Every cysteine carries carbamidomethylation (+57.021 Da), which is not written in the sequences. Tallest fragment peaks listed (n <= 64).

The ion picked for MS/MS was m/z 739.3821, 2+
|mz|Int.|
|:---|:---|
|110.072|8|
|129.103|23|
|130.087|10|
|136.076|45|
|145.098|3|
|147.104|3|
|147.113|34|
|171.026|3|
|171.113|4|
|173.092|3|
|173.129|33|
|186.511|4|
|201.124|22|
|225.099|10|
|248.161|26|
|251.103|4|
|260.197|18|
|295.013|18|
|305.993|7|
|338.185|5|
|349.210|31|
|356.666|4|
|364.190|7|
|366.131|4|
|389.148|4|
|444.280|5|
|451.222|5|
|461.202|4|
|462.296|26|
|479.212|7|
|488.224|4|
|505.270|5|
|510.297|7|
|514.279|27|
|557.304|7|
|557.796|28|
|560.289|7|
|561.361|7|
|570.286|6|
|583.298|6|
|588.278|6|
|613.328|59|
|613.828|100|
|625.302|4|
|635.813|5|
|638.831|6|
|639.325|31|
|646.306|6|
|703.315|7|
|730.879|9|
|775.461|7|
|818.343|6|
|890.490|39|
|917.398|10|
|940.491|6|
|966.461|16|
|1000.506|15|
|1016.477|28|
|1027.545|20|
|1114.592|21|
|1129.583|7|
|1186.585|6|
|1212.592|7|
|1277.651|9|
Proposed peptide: SLYSHN[Deamidated]DVVLTTK - 99%
Modified residues: deamidation on N6; Calculated mass: 1476.7460 Da; Precursor mass error: +2.5 ppm; Share of listed intensity explained: 62%; Bonds covered: 11 of 12; Measured neutral mass: 1476.750 Da; Order taken from the database: S1-L2
Fragment matches: 110.072 -> H immonium | 129.103 -> y1-H2O | 130.087 -> y1-NH3 | 136.076 -> Y immonium | 147.113 -> y1 | 173.129 -> a2 | 201.124 -> b2 | 225.099 -> internal SH | 248.161 -> y2 | 251.103 -> internal YS | 349.210 -> y3 | 364.190 -> b3 | 444.280 -> y4-H2O | 451.222 -> b4 | 462.296 -> y4 | 505.270 -> y9-H2O^2+ | 514.279 -> y9^2+ | 557.796 -> y10^2+ | 560.289 -> a5 | 561.361 -> y5 | 588.278 -> b5 | 639.325 -> y11^2+ | 703.315 -> b6 | 730.879 -> parent-NH3^2+ | 775.461 -> y7 | 818.343 -> b7 | 890.490 -> y8 | 917.398 -> b8 | 1016.477 -> b9 | 1027.545 -> y9 | 1114.592 -> y10 | 1212.592 -> b11-H2O | 1277.651 -> y11

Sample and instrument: Origin (species): Homo sapiens. The protease here was trypsin. Fragmented by HCD.